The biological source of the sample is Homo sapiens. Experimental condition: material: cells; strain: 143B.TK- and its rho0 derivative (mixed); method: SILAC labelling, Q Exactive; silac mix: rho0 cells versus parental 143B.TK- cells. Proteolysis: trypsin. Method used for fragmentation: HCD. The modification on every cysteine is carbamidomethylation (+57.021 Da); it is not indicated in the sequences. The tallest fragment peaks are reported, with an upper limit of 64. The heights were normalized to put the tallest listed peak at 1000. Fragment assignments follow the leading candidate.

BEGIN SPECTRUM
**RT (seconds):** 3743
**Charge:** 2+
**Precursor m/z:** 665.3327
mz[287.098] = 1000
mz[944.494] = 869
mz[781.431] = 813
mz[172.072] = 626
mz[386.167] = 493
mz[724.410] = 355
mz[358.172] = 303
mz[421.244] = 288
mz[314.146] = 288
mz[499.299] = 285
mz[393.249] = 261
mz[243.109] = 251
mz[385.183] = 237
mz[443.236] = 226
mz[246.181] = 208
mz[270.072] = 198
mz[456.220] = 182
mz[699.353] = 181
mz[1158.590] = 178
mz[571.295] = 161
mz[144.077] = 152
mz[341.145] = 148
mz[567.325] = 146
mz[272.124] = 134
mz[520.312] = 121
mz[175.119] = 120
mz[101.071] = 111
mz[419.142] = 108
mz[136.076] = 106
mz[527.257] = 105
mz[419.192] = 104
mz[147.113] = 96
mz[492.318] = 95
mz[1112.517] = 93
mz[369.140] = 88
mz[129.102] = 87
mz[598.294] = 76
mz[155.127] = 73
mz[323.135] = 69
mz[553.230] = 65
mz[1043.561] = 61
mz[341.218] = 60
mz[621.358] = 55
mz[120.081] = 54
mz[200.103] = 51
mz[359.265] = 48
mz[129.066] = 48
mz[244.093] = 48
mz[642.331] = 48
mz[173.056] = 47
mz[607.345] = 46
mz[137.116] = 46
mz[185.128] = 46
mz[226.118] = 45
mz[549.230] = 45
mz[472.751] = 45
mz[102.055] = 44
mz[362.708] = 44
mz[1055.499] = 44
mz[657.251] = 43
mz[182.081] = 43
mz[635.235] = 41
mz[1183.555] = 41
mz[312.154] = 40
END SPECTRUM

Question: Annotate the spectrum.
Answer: {"y_1": 175.12, "y_4": 499.30, "y_6": 724.41, "y_6^2": 362.71, "y_7": 781.43, "y_8": 944.49, "y_8^2": 472.75, "y_9": 1043.56, "y_10": 1158.59, "b_1": 172.07, "b_2": 287.10, "b_3": 386.17, "b_4": 549.23, "b_2-NH3": 270.07, "b_3-NH3": 369.14, "a_1": 144.08, "a_3": 358.17, "internal PQ": 226.12, "imm(Q)": 101.07, "imm(Y)": 136.08}

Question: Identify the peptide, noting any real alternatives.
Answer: (+43.01)-QDVYGPQPQVR (confident)